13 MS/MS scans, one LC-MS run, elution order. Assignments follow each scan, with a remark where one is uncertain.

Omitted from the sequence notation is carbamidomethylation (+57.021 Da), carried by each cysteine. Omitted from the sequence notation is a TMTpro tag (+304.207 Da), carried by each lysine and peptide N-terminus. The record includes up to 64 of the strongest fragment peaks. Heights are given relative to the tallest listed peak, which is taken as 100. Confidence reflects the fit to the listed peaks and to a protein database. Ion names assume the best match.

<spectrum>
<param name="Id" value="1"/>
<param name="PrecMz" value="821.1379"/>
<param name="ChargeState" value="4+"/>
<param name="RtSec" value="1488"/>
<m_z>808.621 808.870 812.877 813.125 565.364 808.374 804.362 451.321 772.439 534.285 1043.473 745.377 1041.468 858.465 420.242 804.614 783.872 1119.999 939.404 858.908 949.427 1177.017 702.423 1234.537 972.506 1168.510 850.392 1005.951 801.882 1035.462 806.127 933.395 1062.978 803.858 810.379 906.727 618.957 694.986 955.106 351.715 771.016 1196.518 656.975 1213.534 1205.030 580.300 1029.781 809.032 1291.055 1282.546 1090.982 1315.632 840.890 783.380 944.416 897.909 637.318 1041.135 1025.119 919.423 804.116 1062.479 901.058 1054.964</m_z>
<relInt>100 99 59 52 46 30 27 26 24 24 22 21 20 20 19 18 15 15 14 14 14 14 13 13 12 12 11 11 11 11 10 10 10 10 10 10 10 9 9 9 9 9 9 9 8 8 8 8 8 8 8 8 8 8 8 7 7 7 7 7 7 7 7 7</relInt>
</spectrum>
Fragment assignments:
* 451.321 = y1 +K
* 565.364 = y2 +N
* 702.423 = y3 +H
* 351.715 = y3++
* 1041.468 = y15++
* 420.242 = b1 +D
* 534.285 = b2 +N
* 745.377 = b4 +PN
* 858.465 = b5 +I
* 972.506 = b6 +N
* 1315.632 = b9 +NNN(+0.98)
* 783.872 = b11++ +NH
* 840.890 = b12++ +N
* 897.909 = b13++ +N
* 1062.479 = b16++ +TNN
* 944.416 = b22+++
* 1062.978 = b16++ isotope
Peptide: DNPNINNNN(+0.98)NHNNTNNNNNNHNK, speculative; alternatively DNPNINNNNNHNN(+0.98)TNNNNNNHNK, speculative; alternatively DNPNINNNNNHN(+0.98)NTNNNNNNHNK, speculative; alternatively DNPNINNN(+0.98)NNHNNTNNNNNNHNK, speculative

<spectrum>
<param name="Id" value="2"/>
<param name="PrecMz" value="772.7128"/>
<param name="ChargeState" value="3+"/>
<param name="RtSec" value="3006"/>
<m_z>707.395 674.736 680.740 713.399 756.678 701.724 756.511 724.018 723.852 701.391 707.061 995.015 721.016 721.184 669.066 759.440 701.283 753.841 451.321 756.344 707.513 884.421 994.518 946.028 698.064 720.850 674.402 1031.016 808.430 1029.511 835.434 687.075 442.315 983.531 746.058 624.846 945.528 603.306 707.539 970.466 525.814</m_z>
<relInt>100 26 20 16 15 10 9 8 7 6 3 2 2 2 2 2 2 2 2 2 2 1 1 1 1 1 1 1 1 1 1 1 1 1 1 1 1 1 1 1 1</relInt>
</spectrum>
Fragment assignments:
* 451.321 = y1 +K
* 442.315 = y2++ +K
* 525.814 = y3++ +S(+79.97)
* 808.430 = y7++
* 701.283 = b3 +S(+79.97)ND
* 970.466 = b5 +RL
* 624.846 = y5-H3PO4++
* 759.440 = y7-H3PO4++
* 603.306 = b3-H3PO4
* 884.421 = b9-H3PO4++
Peptide: S(+79.97)NDRLS(+79.97)ES(+79.97)KK, fair

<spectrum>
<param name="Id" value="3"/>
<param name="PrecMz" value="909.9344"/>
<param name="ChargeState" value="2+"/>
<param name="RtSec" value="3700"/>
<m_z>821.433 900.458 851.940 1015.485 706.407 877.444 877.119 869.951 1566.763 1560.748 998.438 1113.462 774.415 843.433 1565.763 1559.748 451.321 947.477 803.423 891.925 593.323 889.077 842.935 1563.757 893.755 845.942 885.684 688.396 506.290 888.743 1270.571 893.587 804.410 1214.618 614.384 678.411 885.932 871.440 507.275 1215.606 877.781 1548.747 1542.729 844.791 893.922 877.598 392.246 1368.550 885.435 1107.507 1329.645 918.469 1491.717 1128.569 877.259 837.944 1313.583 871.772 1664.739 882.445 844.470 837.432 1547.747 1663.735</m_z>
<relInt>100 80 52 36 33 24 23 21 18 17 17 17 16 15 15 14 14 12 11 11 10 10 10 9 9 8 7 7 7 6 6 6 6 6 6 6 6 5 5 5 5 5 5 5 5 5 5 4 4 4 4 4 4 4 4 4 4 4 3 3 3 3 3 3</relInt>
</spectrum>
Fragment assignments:
* 451.321 = y1 +K
* 614.384 = y2 +Y
* 774.415 = y3 +C
* 998.438 = y5 +GS(+79.97)
* 1113.462 = y6 +N(+0.98)
* 1313.583 = y8 +SL
* 392.246 = b1 +S
* 506.290 = b2 +N
* 593.323 = b3 +S
* 706.407 = b4 +L
* 821.433 = b5 +N(+0.98)
* 1368.550 = b9
* 843.433 = y4-H3PO4
* 900.458 = y5-H3PO4
* 1015.485 = y6-H3PO4
* 1128.569 = y7-H3PO4
* 1215.606 = y8-H3PO4
* 1329.645 = y9-H3PO4
* 688.396 = b4-H2O
* 803.423 = b5-H2O
* 804.410 = b5-NH3
* 947.477 = b7-H3PO4
* 1107.507 = b8-H3PO4
* 1270.571 = b9-H3PO4
* 678.411 = a4
Peptide: SNSLN(+0.98)GS(+79.97)CYK, good
Elemental formula: C61[13C]14H122N15[15N]4O28PS; Precursor error: +1.4 ppm

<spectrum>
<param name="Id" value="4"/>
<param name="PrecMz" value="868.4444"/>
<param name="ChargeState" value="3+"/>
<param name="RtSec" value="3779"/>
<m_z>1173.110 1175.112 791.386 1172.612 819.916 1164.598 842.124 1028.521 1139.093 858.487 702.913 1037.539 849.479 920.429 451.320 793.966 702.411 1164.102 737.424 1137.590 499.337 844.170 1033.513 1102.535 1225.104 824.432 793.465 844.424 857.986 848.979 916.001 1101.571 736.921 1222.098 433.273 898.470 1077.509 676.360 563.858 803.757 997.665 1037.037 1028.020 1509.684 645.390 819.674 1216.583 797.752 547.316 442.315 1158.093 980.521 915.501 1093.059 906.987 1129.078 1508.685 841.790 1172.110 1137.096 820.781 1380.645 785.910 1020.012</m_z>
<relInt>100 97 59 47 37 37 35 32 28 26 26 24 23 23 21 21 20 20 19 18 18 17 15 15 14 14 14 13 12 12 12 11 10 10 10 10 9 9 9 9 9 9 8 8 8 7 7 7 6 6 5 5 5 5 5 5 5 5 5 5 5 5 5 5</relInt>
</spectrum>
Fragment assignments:
* 451.320 = y1 +K
* 442.315 = y2++ +K
* 997.665 = y3 +N
* 499.337 = y3++
* 433.273 = b1 +Q
* 920.429 = b4 +MIY(+79.97)
* 1077.509 = y12-NH3++
Peptide: QMIY(+79.97)NNMDPN(+0.98)NKK, speculative

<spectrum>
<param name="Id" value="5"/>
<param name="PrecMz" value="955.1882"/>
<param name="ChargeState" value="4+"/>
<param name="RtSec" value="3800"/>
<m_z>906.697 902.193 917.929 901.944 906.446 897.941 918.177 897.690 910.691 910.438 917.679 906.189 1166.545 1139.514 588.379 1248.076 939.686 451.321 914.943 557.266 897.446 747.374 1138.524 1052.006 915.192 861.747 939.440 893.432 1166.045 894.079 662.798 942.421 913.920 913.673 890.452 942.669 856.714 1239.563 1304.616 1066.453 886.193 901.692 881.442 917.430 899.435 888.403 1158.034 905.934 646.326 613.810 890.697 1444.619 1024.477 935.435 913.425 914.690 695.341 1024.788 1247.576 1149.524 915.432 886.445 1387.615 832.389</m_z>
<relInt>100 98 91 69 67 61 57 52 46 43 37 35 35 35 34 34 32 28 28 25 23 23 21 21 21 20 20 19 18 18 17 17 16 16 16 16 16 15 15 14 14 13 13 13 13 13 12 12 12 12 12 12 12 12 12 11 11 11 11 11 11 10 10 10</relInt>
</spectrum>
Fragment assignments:
* 451.321 = y1 +K
* 588.379 = y2 +H
* 1052.006 = y15++
* 1166.045 = y17++ +NN
* 1247.576 = y18++ +Y
* 662.798 = b8++
* 557.266 = b7-H3PO4++
* 613.810 = b8-H3PO4++
* 695.341 = b9-H3PO4++
* 1166.545 = y17++ isotope
Peptide: RES(+79.97)S(+79.97)SSLLYNNNNNNNM(+15.99)NNINNN(+0.98)IHK, speculative; alternatively RES(+79.97)S(+79.97)SSLLYNNNNNNNM(+15.99)NNINN(+0.98)NIHK, speculative; alternatively RES(+79.97)S(+79.97)SSLLYNNNNN(+0.98)NNM(+15.99)NNINNNIHK, speculative; alternatively RES(+79.97)S(+79.97)SSLLYNNN(+0.98)NNNNM(+15.99)NNINNNIHK, speculative

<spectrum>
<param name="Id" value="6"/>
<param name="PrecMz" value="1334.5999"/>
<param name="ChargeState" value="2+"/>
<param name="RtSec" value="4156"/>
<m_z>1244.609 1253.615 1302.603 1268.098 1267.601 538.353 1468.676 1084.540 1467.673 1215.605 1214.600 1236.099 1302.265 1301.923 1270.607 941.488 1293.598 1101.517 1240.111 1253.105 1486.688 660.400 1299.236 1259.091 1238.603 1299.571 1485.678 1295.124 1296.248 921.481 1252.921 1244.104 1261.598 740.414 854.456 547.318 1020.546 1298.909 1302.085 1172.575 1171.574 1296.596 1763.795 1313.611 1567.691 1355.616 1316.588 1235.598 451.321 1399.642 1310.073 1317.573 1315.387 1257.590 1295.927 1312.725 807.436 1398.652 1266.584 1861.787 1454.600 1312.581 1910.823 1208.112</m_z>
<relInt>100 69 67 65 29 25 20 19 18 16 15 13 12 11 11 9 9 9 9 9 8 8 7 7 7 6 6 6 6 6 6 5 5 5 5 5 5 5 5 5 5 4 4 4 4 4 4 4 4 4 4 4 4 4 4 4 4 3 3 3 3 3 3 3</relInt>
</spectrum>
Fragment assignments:
* 451.321 = y1 +K
* 538.353 = y2 +S
* 740.414 = y4 +SD
* 854.456 = y5 +N
* 941.488 = y6 +S
* 1101.517 = y7 +C
* 1214.600 = y8 +I
* 547.318 = b2 +NQ
* 660.400 = b3 +I
* 807.436 = b4 +M(+15.99)
* 921.481 = b5 +N
* 1084.540 = b6 +Y
* 1171.574 = b7 +S
* 1398.652 = y10-H3PO4
* 1485.678 = y11-H3PO4
* 1020.546 = b6-CH4SO
* 1355.616 = b9-H3PO4
* 1172.575 = b7 isotope
* 1215.605 = y8 isotope
* 1486.688 = y11-H3PO4 isotope
Peptide: NQIM(+15.99)NYSS(+79.97)DICSNSDSK selected as M+1, good
Elemental formula: C93[13C]14H174N25[15N]4O43PS2

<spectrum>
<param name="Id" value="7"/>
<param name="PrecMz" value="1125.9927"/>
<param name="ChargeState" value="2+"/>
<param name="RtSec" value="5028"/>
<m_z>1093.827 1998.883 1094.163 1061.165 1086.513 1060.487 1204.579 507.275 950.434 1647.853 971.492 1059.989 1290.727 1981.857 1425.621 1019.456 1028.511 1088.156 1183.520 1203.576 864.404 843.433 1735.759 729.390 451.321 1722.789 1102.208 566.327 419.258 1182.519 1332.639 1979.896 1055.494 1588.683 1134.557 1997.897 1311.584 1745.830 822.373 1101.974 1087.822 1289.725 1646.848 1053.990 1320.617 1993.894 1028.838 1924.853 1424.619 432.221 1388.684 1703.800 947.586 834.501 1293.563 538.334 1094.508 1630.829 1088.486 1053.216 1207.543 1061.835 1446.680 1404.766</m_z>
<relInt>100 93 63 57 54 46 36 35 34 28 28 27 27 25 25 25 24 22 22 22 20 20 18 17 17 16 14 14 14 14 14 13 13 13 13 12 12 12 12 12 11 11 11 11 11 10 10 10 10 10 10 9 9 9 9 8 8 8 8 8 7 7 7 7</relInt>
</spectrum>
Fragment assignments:
* 432.221 = y3 +QER
* 822.373 = y6 +NFE
* 950.434 = y8 +GA
* 419.258 = b1 +N
* 566.327 = b2 +F
* 729.390 = b3 +Y
* 843.433 = b4 +N
* 971.492 = b5 +Q
* 1134.557 = b6 +Y
* 1019.456 = y9-H3PO4
* 1182.519 = y10-H3PO4
* 1424.619 = y12-H3PO4
* 1203.576 = b7-H3PO4
* 538.334 = a2
Peptide: NFYNQYS(+79.97)GANFEQER, firm
Elemental formula: C90[13C]7H137N24[15N]2O34P; Precursor error: +0.2 ppm

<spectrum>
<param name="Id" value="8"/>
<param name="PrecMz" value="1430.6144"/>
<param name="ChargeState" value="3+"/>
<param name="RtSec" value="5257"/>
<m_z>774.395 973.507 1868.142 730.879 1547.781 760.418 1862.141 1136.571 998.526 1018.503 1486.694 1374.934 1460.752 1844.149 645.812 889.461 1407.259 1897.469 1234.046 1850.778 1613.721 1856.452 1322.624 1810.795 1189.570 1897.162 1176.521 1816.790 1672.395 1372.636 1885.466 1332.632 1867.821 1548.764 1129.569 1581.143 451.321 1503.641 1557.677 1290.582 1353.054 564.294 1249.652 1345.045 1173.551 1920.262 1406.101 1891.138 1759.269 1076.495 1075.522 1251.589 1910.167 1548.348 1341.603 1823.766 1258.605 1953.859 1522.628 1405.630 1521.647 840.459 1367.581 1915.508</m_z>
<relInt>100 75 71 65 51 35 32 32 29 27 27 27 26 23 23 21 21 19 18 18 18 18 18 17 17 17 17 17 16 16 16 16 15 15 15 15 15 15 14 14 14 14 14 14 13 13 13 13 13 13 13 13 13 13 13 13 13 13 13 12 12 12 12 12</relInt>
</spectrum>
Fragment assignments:
* 451.321 = y1 +K
* 840.459 = y5
* 998.526 = y7 +GT
* 1129.569 = y8 +M
* 1258.605 = y9 +E
* 1372.636 = y10 +N
* 1486.694 = y11 +N
* 1176.521 = b7
* 1521.647 = b10 +DET
* 1823.766 = b13 +STN
* 1322.624 = b9-H3PO4
* 1503.641 = b10-H2O
* 1953.859 = b15-H3PO4
Peptide: LYGS(+79.97)NQEDETSTNNNM(+15.99)NNNYVNNEMGTSGNMK selected as M+1, speculative; alternatively LY(+79.97)GSNQEDETSTNNNM(+15.99)N(+0.98)NNYVNNEMGTSGNMK, speculative; alternatively LY(+79.97)GSNQEDETSTNNNM(+15.99)NNNYVNNEMGTSGNMK selected as M+1, speculative; alternatively LY(+79.97)GSNQEDETSTNNNM(+15.99)NN(+0.98)NYVNNEMGTSGNMK, speculative

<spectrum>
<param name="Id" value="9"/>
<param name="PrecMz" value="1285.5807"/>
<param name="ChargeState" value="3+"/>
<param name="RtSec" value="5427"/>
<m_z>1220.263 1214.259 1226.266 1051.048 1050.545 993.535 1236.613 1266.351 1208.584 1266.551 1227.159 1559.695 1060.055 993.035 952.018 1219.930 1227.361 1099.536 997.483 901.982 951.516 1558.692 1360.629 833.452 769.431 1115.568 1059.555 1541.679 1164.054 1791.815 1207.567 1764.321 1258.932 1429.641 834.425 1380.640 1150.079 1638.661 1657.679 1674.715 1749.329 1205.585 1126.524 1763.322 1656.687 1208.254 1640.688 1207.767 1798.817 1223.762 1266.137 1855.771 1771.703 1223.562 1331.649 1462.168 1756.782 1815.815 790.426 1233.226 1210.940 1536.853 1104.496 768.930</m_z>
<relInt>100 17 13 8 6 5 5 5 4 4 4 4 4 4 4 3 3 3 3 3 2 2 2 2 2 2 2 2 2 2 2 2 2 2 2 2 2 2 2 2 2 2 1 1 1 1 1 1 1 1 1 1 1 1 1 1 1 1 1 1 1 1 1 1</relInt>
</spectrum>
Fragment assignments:
* 834.425 = y7
* 997.483 = y8 +Y
* 1126.524 = y9 +E
* 1360.629 = y11 +SF
* 1771.703 = y14 +DES(+79.97)
* 790.426 = b4
* 1536.853 = b8
* 768.930 = b8++
* 833.452 = b9++ +E
* 901.982 = b10++ +H
* 951.516 = b11++ +V
* 1099.536 = b13++ +T(+79.97)D
* 1164.054 = b14++ +E
* 1429.641 = y12-H3PO4
* 1558.692 = y13-H3PO4
* 1638.661 = y13-H2O
* 993.035 = b12-H3PO4++
* 1050.545 = b13-H3PO4++
* 769.431 = b8++ isotope
* 952.018 = b11++ isotope
* 993.535 = b12-H3PO4++ isotope
* 1051.048 = b13-H3PO4++ isotope
* 1559.695 = y13-H3PO4 isotope
Peptide: NEEINKAEEHVT(+79.97)DES(+79.97)SFEYNQNGVFR selected as M+1, fair; alternatively NEEINKAEEHVT(+79.97)DESS(+79.97)FEYNQNGVFR selected as M+1, speculative

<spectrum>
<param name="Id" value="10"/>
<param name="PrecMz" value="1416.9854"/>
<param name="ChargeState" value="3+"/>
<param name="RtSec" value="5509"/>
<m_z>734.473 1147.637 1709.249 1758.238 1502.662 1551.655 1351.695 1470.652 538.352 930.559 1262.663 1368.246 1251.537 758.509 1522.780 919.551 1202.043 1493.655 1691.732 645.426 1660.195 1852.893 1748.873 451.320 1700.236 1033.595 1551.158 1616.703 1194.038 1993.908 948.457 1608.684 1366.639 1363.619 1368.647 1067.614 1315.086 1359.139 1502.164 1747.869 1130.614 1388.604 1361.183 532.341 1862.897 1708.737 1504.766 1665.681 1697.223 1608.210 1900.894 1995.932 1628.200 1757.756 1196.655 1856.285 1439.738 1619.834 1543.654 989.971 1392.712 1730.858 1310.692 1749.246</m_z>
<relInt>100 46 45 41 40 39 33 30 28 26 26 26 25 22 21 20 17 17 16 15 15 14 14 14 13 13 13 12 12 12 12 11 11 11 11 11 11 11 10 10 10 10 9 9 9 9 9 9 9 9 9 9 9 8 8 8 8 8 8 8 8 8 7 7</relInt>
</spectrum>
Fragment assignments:
* 451.320 = y1 +K
* 538.352 = y2 +S
* 734.473 = y4 +PV
* 919.551 = y6 +GQ
* 1033.595 = y7 +N
* 1147.637 = y8 +N
* 1262.663 = y9 +D
* 1504.766 = y11 +EL
* 1747.869 = y13 +EN
* 1862.897 = y14 +D
* 1315.086 = y20++
* 1660.195 = y25++
* 532.341 = b2 +NI
* 645.426 = b3 +L
* 758.509 = b4 +I
* 930.559 = b6 +GD
* 1067.614 = b7 +H
* 1196.655 = b8 +E
* 1310.692 = b9 +N
* 1439.738 = b10 +E
* 1251.537 = b18++
* 1551.655 = b23++
* 1608.684 = b24++ +N
* 1665.681 = b25++ +N
* 1758.238 = b27++ +GQ
* 1856.285 = b29++ +PV
* 1130.614 = y8-NH3
* 1730.858 = y13-NH3
* 1697.223 = y27-H3PO4++
* 1522.780 = b11-H3PO4
* 948.457 = b14-H3PO4++
* 1388.604 = b21-H3PO4++
* 1502.662 = b23-H3PO4++
* 1616.703 = b25-H3PO4++
* 1709.249 = b27-H3PO4++
* 1749.246 = b27-H2O++
* 1757.756 = b28-H3PO4++
* 1748.873 = y13 isotope
Peptide: NILIGDHENET(+79.97)N(+0.98)EETYEDENELDNNGQPVSK, tentative; alternatively NILIGDHENET(+79.97)NEETYEDEN(+0.98)ELDNNGQPVSK, speculative; alternatively NILIGDHENETNEET(+79.97)YEDENELDNNGQPVSK selected as M+1, speculative

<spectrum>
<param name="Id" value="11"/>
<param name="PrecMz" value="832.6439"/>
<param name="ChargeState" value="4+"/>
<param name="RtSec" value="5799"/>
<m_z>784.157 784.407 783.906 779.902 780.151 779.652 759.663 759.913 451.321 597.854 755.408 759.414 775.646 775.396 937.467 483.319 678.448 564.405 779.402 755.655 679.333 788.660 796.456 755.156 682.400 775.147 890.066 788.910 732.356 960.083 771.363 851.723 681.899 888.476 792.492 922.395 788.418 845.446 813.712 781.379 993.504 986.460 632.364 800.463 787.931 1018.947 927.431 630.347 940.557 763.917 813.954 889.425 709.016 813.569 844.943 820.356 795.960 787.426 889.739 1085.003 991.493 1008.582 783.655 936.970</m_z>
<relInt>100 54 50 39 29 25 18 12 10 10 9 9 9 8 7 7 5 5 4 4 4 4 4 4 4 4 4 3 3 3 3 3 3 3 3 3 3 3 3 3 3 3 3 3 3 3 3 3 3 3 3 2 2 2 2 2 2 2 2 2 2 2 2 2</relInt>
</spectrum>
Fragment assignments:
* 451.321 = y1 +K
* 564.405 = y2 +L
* 678.448 = y3 +N
* 792.492 = y4 +N
* 679.333 = y8++
* 483.319 = b3++ +IKD
* 597.854 = b5++ +ND
* 787.426 = b8++ +S(+79.97)VI
* 844.943 = b9++ +D
* 1008.582 = y6-H3PO4
* 630.347 = y8-H3PO4++
* 771.363 = y10-H3PO4++
* 632.364 = b6-H3PO4++
* 681.899 = b7-H3PO4++
* 795.960 = b9-H3PO4++
* 936.970 = b11-H3PO4++
* 682.400 = b7-H3PO4++ isotope
* 787.931 = b8++ isotope
* 796.456 = b9-H3PO4++ isotope
* 845.446 = b9++ isotope
Peptide: IKDNDS(+79.97)VIDS(+79.97)DNHS(+79.97)FNNLK, good
Elemental formula: C115[13C]21H221N30[15N]6O53P3; Precursor error: +0.6 ppm

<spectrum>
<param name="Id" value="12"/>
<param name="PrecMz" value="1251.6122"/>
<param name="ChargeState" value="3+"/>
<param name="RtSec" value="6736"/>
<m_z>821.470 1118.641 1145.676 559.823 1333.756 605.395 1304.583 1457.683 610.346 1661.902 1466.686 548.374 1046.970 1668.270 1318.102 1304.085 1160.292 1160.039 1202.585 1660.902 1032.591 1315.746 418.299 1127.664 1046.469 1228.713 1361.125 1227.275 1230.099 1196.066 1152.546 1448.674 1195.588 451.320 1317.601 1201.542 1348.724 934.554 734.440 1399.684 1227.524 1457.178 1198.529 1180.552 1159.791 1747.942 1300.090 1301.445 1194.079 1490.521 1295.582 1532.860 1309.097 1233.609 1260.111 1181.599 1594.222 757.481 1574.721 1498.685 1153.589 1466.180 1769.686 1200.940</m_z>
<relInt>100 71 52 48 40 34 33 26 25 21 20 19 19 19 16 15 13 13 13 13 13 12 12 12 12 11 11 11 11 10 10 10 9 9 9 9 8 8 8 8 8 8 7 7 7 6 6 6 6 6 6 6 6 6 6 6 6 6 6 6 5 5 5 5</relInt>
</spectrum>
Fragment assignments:
* 451.320 = y1 +K
* 548.374 = y2 +P
* 605.395 = y3 +G
* 734.440 = y4 +E
* 821.470 = y5 +S
* 934.554 = y6 +I
* 1118.641 = y8 +PS
* 559.823 = y8++
* 610.346 = y9++ +T
* 1348.724 = y10 +E
* 1046.469 = y17++
* 1304.085 = y22++
* 418.299 = b1 +L
* 757.481 = b4 +PLE
* 1032.591 = b7 +SST
* 1145.676 = b8 +I
* 1333.756 = b10 +TS
* 1660.902 = b13 +PTE
* 1747.942 = b14 +S
* 1127.664 = b8-H2O
* 1228.713 = b9-H2O
* 1315.746 = b10-H2O
* 1046.970 = y17++ isotope
* 1304.583 = y22++ isotope
* 1661.902 = b13 isotope
Peptide: LPLESSTITSPTESGS(+79.97)SDTEETPSISEGPK selected as M+1, speculative; alternatively LPLESSTITSPTESGSS(+79.97)DTEETPSISEGPK selected as M+1, speculative; alternatively LPLESSTITSPTESGSSDT(+79.97)EETPSISEGPK selected as M+1, speculative; alternatively LPLESSTITSPTES(+79.97)GSSDTEETPSISEGPK selected as M+1, speculative

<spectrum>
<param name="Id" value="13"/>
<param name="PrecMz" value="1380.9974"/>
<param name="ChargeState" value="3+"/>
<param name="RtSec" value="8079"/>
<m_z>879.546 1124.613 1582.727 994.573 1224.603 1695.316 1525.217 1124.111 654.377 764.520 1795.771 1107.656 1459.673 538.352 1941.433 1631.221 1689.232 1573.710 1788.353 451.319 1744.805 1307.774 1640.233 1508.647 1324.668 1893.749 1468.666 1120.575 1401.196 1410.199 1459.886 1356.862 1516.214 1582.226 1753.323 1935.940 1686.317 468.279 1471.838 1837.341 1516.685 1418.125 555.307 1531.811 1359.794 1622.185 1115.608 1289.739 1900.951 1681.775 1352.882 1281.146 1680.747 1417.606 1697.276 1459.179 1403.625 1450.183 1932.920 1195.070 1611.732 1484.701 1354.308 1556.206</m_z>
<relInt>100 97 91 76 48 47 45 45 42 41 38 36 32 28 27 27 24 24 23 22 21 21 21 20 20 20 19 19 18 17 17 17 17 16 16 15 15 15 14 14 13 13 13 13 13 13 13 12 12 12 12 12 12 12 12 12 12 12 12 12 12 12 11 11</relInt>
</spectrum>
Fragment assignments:
* 451.319 = y1 +K
* 538.352 = y2 +S
* 764.520 = y4 +II
* 879.546 = y5 +D
* 994.573 = y6 +N(+0.98)
* 1107.656 = y7 +L
* 1307.774 = y9 +SI
* 1124.111 = y16++
* 1516.214 = y22++
* 468.279 = b1 +Y
* 555.307 = b2 +S
* 654.377 = b3 +V
* 1224.603 = b8
* 1611.732 = b11 +EEE
* 1893.749 = b13 +S(+79.97)D
* 1573.710 = b23++
* 1631.221 = b24++ +N(+0.98)
* 1115.608 = y16-NH3++
* 1450.183 = y21-NH3++
* 1680.747 = b12-H3PO4
* 1795.771 = b13-H3PO4
* 1508.647 = b22-NH3++
* 1582.226 = b24-H3PO4++
* 1124.613 = y16++ isotope
* 1582.727 = b24-H3PO4++ isotope
Peptide: YSVPTQEDEEES(+79.97)DTRENYIYSILN(+0.98)DIISK selected as M+1, good
Elemental formula: C165[13C]14H278N37[15N]4O68P

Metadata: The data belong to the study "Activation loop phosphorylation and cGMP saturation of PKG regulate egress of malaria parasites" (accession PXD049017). The sample derives from Plasmodium falciparum 3D7. Sample details: strain: 3D7; material: schizonts; treatment: compound 2 for 2 h then washout for 15 min; extract: phosphopeptides (SMOAC TiO2 and Fe-NTA), high pH reversed-phase fraction; tmt mix: PKG-GFP control, pkg T695A and pkg T695E lines (rapamycin treated), 3 biological x 2 technical replicates; fraction: 4. Peptides were generated by digestion with trypsin. Mass spectrometer: Orbitrap Eclipse. Fragmentation method: CID.